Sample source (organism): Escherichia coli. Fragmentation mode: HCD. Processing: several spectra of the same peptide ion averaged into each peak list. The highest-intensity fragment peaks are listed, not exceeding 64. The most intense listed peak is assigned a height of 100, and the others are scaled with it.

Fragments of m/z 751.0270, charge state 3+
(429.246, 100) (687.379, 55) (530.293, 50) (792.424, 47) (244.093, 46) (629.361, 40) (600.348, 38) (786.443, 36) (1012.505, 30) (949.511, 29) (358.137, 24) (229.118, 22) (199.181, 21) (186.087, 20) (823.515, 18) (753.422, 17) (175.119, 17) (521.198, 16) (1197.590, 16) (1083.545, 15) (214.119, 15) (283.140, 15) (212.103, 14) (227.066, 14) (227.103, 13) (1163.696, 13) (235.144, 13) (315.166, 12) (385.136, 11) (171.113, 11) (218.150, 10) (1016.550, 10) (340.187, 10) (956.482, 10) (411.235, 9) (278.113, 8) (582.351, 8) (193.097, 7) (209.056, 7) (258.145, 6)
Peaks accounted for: 218.150 = y2+, 429.246 = y4+, 530.293 = y5+, 629.361 = y6+, 792.424 = y7+, 1012.505 = y9+, 1083.545 = y10+, 1197.590 = y11+, 244.093 = b2+, 358.137 = b3+, 521.198 = b4+, 315.166 = y3-NH3+, 411.235 = y4-H2O+, 227.066 = b2-NH3+, 171.113 = internal AV, 186.087 = internal NA, 212.103 = internal PN, 214.119 = internal VN, 278.113 = internal NY, 283.140 = internal PNA
Possible sequences: {"DQNYYSIAVNAGYYVTPNAK": 0.99}
Modified residues: none
Molecular formula: C102H147N25O33
Matched intensity: 59%
Bonds covered: 11 of 19